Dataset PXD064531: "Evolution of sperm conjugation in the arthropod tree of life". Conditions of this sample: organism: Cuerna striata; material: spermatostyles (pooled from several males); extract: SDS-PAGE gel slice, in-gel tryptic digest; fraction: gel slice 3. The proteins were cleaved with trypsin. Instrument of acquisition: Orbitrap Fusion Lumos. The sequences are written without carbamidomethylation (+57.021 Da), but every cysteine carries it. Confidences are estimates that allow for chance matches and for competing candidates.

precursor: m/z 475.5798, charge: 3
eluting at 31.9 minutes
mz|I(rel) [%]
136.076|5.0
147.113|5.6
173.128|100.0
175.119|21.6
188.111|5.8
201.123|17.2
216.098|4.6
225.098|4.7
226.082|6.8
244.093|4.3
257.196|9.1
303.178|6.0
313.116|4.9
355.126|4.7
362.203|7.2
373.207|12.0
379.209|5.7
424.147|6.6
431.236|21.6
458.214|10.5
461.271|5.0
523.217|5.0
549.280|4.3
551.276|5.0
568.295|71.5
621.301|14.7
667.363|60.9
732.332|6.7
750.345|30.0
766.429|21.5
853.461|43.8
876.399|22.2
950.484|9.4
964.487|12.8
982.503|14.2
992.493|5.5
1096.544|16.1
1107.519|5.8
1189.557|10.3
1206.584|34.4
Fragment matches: y1 175.119; y2 303.178; y3 431.236; y4 568.295; y5 667.363; y6 766.429; y7 853.461; y8 982.503; y9 1096.544; b2 201.123; y8-H2O 964.487; a2 173.128; internal NE-CO 216.098; internal NE-H2O 226.082; internal NE 244.093
Peptide call: SLQNESVVHQQR 0.99
Molecular formula: C58H97N21O21
Calculated monoisotopic mass: 1423.7168 Da
Matched intensity: 64%
Backbone bonds with an ion: 10 of 11
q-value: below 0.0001
Order not shown by the fragments: S1-L2